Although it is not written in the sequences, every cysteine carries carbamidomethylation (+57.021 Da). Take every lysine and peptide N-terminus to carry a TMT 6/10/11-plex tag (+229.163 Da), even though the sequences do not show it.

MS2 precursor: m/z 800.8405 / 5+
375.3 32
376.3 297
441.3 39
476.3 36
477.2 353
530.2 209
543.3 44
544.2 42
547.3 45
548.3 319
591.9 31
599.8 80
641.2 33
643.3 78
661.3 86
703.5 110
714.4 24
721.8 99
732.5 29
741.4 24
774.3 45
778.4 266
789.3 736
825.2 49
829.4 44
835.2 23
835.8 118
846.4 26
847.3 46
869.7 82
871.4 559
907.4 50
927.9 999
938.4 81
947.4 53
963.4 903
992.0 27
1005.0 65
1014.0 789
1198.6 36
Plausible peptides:
1) MPIIQDALAVLTNAVIIPHSGWENSPLQDDRK (probable, 90%)
Formula: C173[13C]8H293N45[15N]2O52S
Theoretical neutral mass: 3999.1658 Da
Mass error: +0.1 ppm
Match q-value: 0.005
Measured neutral mass: 3999.166 Da
Order not fixed by the main ion series: M1-V10, N13-A14, V15-I16, I17-R31
Peak identities: 376.3 (y1); 543.3 (a3); 703.5 (y16+++); 774.3 (y18+++); 835.8 (y20+++); 869.7 (y21+++); 907.4 (y22+++)

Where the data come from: Taxonomy: Mus musculus. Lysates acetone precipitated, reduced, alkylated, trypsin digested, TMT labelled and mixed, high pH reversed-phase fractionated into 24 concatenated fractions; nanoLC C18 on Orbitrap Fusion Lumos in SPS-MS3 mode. The peptides come from proteins digested with trypsin. MS2 fragmentation method: CID. Expect fragment mass errors of up to 0.5 m/z.